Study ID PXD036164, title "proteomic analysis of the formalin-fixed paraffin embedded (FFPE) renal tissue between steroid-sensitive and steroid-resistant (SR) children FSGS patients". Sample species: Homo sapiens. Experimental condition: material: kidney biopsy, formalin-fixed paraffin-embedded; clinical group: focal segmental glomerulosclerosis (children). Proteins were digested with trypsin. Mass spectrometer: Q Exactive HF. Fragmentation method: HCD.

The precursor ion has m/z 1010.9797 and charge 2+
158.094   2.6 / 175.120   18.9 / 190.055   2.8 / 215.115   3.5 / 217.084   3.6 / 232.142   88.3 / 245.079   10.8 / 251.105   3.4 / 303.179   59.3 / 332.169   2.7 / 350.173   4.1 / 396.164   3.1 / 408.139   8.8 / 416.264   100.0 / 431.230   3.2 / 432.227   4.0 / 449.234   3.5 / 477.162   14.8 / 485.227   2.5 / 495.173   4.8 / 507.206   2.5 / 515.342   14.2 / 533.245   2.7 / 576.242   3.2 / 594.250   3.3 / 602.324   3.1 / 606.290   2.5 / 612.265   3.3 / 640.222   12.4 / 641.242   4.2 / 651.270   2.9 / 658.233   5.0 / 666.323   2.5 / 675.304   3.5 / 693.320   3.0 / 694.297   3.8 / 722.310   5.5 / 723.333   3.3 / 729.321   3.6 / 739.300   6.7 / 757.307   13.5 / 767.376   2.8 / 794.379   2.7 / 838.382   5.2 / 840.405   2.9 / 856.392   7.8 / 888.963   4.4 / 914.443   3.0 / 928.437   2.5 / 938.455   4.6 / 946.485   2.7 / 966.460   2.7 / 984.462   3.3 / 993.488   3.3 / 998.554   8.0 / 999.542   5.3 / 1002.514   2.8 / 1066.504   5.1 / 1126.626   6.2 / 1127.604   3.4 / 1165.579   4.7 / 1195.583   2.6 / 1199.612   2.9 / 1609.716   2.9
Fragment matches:
y1-NH3: 158.094
y1: 175.120
y2-NH3: 215.115
a2: 217.084
y2: 232.142
b2: 245.079
internal YS: 251.105
y3: 303.179
internal SYV: 350.173
b3: 408.139
y4: 416.264
b4-H2O: 477.162
b4: 495.173
b5-H2O: 640.222
b5: 658.233
y6: 666.323
y7: 723.333
b6-H2O: 739.300
b6: 757.307
y8: 794.379
y12: 1066.504
y13: 1165.579
Candidate: DEYSYVVVGAGSAGC(triox)VLAGR
Conf.: 0.90
Modified residues: trioxidation on C15; Calculated monoisotopic mass: 2019.9208 Da; Precursor error: +11.9 ppm; Share of listed intensity explained: 70%; Bonds covered: 14 of 19; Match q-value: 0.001; Observed mass: 2019.945 Da; Residues whose order the peaks leave open: D1-E2, G9-S12, C15-V16